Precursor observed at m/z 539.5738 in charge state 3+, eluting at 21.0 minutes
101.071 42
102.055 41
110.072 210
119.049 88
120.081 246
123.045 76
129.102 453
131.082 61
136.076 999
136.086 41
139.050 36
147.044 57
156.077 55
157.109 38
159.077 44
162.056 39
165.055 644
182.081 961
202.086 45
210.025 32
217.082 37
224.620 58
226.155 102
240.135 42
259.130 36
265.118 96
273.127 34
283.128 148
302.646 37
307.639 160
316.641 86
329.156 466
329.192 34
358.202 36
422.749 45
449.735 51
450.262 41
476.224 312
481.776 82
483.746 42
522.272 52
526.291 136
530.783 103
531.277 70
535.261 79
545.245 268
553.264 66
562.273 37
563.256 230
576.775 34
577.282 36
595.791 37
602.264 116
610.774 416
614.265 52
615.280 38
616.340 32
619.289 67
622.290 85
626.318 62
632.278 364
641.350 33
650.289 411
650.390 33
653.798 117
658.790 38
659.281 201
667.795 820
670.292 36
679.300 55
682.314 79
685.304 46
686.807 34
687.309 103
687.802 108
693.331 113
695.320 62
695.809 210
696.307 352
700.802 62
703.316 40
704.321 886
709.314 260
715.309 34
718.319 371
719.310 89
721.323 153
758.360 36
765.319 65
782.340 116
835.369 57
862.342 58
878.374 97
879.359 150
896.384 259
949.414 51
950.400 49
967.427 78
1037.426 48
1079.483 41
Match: RGDFSSANNRDNTY
Conf.: almost certain, 99%
Not ruled out: nothing close
Molecular formula: C65H97N23O26
Monoisotopic mass: 1615.6975 Da
Error: +1.3 ppm
Share of listed intensity explained: 59%
Protein's organism: Homo sapiens
Measured neutral mass: 1615.700 Da
Order not fixed by the main ion series: R1-D3
Peak labels: F immonium at 120.081; internal SA-28 at 131.082; Y immonium at 136.076; b3-18(2+) at 156.077; internal SA at 159.077; y1 at 182.081; y2-18 at 265.118; b5-18(2+) at 273.127; y2 at 283.128; b6-18(2+) at 316.641; b3 at 329.156; b4 at 476.224; a5 at 535.261; b5-18 at 545.245; b10(2+) at 553.264; b5 at 563.256; b11-17(2+) at 602.264; b11(2+) at 610.774; a6 at 622.290; b6-18 at 632.278; b6 at 650.289; b12-18(2+) at 658.790; b12-17(2+) at 659.281; b12(2+) at 667.795; a7 at 693.331; b7-18 at 703.316; b13-18(2+) at 709.314; b13(2+) at 718.319; b7 at 721.323; y6-17 at 765.319; y6 at 782.340; b8 at 835.369; y7-18 at 878.374; y7-17 at 879.359; y7 at 896.384; b9 at 949.414; y8-17 at 950.400; y8 at 967.427; y9-17 at 1037.426

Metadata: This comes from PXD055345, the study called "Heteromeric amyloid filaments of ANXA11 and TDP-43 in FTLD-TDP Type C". Sample from Homo sapiens. Sarkosyl-insoluble filaments, HFIP disassembly, urea, reduction/alkylation, chymotrypsin digestion, STAGE-tip fractionation (5-60% MeCN), nanoLC C18, Q Exactive Plus, DDA top15. Proteolysis: chymotrypsin. The instrument in this experiment was Q Exactive Plus; ions were fragmented by HCD.